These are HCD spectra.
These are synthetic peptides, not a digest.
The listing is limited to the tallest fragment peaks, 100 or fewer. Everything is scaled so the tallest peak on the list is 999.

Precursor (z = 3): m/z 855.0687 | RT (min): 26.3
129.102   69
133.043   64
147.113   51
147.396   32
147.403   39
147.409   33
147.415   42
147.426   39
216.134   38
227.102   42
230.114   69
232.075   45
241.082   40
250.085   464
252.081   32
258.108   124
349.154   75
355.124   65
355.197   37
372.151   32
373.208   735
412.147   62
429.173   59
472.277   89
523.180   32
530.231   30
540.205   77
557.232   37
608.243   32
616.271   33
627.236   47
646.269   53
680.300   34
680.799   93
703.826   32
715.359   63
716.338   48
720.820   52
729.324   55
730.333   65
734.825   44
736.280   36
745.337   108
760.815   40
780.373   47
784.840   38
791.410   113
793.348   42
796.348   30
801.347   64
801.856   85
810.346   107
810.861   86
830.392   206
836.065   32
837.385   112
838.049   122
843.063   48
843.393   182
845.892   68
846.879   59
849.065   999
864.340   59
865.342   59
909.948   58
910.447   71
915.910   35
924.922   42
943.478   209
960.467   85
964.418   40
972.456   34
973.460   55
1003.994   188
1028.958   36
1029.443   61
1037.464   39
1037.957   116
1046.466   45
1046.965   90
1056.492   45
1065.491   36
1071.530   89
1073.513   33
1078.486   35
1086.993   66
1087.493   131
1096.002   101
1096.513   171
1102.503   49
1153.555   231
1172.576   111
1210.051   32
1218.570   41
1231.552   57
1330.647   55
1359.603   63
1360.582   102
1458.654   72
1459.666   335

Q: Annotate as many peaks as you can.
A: 849.07 p-H2O^3+, 373.21 y3, 1153.56 y21^2+, 943.48 y8, 830.39 y7, 1003.99 y18^2+, 1096.51 b20^2+ iso1, 1087.49 b20-NH3^2+, 258.11 b2, 1037.96 b19-NH3^2+, 1172.58 y10, 1096.00 b20^2+, 1046.97 b19^2+ iso1, 472.28 y4, 1071.53 y9, 810.86 b15^2+, 960.47 y17^2+, 801.86 b15-H2O^2+, 540.21 b5-NH3, 910.45 y16^2+ iso1, 129.10 y1-H2O, 230.11 a2, 1086.99 b20-H2O^2+, 355.12 b3-NH3, 133.04 immonium C(cam), 715.36 y6, 412.15 b4-NH3, 429.17 b4, 909.95 y16^2+, 1330.65 y12, 147.11 y1, 627.24 b6-NH3, 1056.49 b10-NH3, 1046.47 b19^2+, 924.92 b17^2+, 227.10 internal-PE, 241.08 b2-NH3, 1037.46 b19-H2O^2+, 216.13 internal-SK, 557.23 b5, 355.20 y3-H2O, 915.91 b17-H2O^2+, 1073.51 b10, 372.15 b3

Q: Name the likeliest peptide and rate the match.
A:
- QENGQSTSKLC(cam)GTTQLDNEVPEK [secure]

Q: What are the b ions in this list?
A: b2, b3, b4, b5, b10, b15, b17, b19 and b20.

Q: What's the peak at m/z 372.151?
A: The m/z 372.151 peak is b3, meaning the first 3 residues (QEN), charge 1+.

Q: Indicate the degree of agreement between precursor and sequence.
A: Computed m/z 855.0695, giving -1.0 ppm error.

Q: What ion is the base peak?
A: It is p-H2O^3+ at m/z 849.065: the whole peptide after loss of water.